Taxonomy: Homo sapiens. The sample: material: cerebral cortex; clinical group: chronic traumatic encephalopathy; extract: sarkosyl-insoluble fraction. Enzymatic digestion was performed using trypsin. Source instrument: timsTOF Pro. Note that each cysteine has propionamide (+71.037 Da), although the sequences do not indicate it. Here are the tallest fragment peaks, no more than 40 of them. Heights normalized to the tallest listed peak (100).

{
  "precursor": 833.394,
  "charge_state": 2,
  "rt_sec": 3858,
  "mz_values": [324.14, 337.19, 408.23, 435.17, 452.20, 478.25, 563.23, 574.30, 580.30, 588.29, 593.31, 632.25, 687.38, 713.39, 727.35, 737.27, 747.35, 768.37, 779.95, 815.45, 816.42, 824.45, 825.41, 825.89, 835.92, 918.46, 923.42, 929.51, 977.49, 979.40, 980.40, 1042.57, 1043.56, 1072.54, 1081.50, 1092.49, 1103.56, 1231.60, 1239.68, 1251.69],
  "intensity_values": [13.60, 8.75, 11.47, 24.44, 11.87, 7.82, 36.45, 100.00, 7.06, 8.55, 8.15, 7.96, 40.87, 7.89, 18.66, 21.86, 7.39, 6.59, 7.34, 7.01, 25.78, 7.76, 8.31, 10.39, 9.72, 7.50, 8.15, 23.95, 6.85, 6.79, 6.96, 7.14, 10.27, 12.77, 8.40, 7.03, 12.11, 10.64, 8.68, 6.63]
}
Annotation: 574.30 [y5]; 687.38 [y6 +L]; 816.42 [y7 +E]; 929.51 [y8 +L]; 1103.56 [y9 +C]; 1231.60 [y10 +Q]; 435.17 [b3 +(fo)-MFQ]; 563.23 [b4 +Q]; 737.27 [b5 +C]; 979.40 [b7 +LE]; 1092.49 [b8 +L]; 980.40 [b7 13C]
Match: (fo)-MFQQCLELPSQSR, 85% / another sequence or form, 15%
Modifications: formylation on the N-terminus; Formula: C70H112N20O23S2; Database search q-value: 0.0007; Protein match: Nck-associated protein 1 (NCKAP1, Q9Y2A7)